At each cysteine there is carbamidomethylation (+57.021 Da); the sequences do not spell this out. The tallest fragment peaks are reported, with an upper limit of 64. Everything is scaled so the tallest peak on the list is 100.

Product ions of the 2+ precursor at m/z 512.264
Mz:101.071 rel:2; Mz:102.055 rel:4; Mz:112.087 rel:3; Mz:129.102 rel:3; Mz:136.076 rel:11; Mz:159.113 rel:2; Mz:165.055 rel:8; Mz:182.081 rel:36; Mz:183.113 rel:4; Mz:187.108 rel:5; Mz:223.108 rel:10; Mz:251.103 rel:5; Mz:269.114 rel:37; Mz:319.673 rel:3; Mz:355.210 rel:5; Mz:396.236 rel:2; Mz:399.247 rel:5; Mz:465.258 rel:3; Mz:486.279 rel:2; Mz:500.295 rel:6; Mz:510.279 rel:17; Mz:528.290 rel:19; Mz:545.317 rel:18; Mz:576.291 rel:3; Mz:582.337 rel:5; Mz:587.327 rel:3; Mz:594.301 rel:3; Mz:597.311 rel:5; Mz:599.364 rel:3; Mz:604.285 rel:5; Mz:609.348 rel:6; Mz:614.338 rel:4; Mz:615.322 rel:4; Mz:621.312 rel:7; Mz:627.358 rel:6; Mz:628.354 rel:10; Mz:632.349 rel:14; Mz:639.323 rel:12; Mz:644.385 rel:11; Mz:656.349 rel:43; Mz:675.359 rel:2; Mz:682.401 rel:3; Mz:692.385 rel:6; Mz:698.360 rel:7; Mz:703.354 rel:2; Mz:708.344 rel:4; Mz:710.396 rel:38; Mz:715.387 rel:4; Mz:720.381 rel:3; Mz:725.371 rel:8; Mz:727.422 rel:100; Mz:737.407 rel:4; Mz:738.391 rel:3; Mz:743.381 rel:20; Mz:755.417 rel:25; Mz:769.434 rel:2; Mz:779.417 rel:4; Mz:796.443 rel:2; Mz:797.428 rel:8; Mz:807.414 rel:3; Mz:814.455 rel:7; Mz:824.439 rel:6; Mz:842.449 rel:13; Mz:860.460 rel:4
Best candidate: RKNEQVSY
Reliability: high
Modifications: none | Monoisotopic mass: 1022.5145 Da | Share of listed intensity explained: 59% | Backbone bonds with an ion: 5 of 7 | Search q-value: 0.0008 | Taxon: Caenorhabditis elegans | Observed mass: 1022.513 Da
Fragment ions: 101.071 imm Q | 102.055 imm E | 112.087 imm R-NH3 | 136.076 imm Y | 182.081 y1 | 251.103 y2-H2O | 269.114 y2 | 319.673 b5-H2O^2 | 399.247 b3 | 500.295 a4 | 510.279 b4-H2O | 528.290 b4 | 628.354 a5 | 639.323 b5-NH3 | 656.349 b5 | 727.422 a6 | 737.407 b6-H2O | 738.391 b6-NH3 | 755.417 b6 | 814.455 a7 | 824.439 b7-H2O | 842.449 b7

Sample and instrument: Taxonomy: Caenorhabditis elegans. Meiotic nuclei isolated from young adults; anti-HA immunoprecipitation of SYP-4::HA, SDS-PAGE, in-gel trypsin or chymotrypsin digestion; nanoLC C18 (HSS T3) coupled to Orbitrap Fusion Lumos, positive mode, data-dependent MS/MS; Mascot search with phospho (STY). Protease: chymotrypsin.